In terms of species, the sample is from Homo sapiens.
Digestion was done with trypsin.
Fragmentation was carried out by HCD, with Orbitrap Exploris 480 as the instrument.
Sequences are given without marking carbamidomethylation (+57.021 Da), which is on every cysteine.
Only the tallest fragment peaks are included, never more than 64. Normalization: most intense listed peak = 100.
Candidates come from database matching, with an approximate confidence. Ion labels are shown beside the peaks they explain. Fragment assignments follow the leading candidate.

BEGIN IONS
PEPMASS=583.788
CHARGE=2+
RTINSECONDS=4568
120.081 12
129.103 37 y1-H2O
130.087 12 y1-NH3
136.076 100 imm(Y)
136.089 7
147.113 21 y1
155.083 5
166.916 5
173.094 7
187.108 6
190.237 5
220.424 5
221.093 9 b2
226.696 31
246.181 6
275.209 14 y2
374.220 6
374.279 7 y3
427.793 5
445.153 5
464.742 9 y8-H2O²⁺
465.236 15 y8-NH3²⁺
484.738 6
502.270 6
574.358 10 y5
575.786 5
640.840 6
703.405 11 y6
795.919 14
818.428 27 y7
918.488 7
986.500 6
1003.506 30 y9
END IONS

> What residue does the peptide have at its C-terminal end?
Lysine, symbol K.

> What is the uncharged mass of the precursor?
1165.561 Da, i.e. (m/z − 1.00728) × 2.

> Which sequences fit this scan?
* YGQDEEAVKK [99%]

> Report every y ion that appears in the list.
y1, y2, y3, y5, y6, y7 and y9.

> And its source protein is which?
Poly [ADP-ribose] polymerase 1 (PARP1, P09874), residues 645 to 654.